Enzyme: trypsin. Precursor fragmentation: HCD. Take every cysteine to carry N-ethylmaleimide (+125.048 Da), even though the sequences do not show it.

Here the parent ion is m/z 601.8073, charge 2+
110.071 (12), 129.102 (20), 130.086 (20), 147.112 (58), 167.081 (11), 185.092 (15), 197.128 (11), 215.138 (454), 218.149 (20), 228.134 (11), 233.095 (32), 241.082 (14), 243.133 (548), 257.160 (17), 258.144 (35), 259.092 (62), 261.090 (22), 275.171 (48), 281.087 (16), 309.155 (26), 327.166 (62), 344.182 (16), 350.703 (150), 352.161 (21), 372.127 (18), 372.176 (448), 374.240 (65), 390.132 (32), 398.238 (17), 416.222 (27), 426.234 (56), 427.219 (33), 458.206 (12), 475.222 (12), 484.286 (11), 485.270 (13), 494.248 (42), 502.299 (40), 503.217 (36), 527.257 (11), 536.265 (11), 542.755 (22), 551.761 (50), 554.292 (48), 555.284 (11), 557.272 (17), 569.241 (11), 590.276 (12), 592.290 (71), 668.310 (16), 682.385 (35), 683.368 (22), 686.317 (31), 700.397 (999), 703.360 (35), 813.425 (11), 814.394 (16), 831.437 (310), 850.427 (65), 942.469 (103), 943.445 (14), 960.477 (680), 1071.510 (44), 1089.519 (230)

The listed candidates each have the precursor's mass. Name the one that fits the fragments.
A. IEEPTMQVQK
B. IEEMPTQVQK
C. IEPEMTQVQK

Option B. Matching the b and y ions to the spectrum gives 10 for A, 13 for B and 7 for C.

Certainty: 0.99
Peak assignments:
- 129.102: y1-H2O
- 130.086: y1-NH3
- 147.112: y1
- 215.138: a2
- 228.134: internal-QV
- 233.095: internal-EM-CO
- 241.082: internal-EE-H2O
- 243.133: b2
- 257.160: y2-H2O
- 258.144: y2-NH3
- 259.092: internal-EE
- 261.090: internal-EM
- 275.171: y2
- 309.155: internal-PTQ-H2O
- 327.166: internal-PTQ
- 344.182: a3
- 350.703: y6 2+
- 372.176: b3
- 374.240: y3
- 390.132: internal-EEM
- 416.222: y7 2+
- 426.234: internal-PTQV
- 458.206: internal-MPTQ
- 475.222: a4
- 484.286: y4-H2O
- 485.270: y4-NH3
- 502.299: y4
- 503.217: b4
- 554.292: internal-PTQVQ
- 682.385: y6-H2O
- 683.368: y6-NH3
- 700.397: y6
- 813.425: y7-H2O
- 831.437: y7
- 942.469: y8-H2O
- 943.445: y8-NH3
- 960.477: y8
- 1071.510: y9-H2O
- 1089.519: y9
Another precursor seems to contribute: VDHFLENEAK (2+, m/z 601.29): y2 218.149, b3 352.161, y5 590.276, y6 703.360, y7 850.427